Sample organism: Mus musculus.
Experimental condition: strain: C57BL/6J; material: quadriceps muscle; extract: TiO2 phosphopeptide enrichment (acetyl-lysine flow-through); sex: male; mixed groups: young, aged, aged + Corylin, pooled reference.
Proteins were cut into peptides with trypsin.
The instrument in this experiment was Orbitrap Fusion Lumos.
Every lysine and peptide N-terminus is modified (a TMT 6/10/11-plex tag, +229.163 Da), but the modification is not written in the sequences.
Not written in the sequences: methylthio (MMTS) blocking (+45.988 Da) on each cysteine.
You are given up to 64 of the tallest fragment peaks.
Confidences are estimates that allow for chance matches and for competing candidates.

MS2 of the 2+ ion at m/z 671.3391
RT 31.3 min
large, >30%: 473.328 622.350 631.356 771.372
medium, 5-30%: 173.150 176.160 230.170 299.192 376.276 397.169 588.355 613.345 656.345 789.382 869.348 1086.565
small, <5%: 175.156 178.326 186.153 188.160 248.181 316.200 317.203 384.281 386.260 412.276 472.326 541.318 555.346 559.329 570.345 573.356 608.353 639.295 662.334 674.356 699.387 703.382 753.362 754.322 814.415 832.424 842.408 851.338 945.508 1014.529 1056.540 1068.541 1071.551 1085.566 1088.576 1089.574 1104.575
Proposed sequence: S[Phospho]LEDDPK
ID confidence: firm
Runners-up: none
Mods: phosphorylation on S1 | Theoretical neutral mass: 1340.6631 Da | Precursor error: +0.4 ppm | Explained intensity: 67% | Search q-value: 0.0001 | From protein: Nebulin (Neb, A0A571BF58) | Organism: Mus musculus | Neutral mass: 1340.664 Da
Peaks accounted for:
ion	m/z
intact tag	230.17
y1	376.28
b1	397.17
b2-H3PO4	412.28
y2	473.33
b3-H3PO4	541.32
y3-H2O	570.35
y3	588.36
parent-H3PO4++	622.35
b3	639.30
b4-H3PO4	656.35
parent-H2O++	662.33
y4	703.38
b4	754.32
b5-H3PO4	771.37
y5-H2O	814.42
y5	832.42
b5-H2O	851.34
b5	869.35
y6	945.51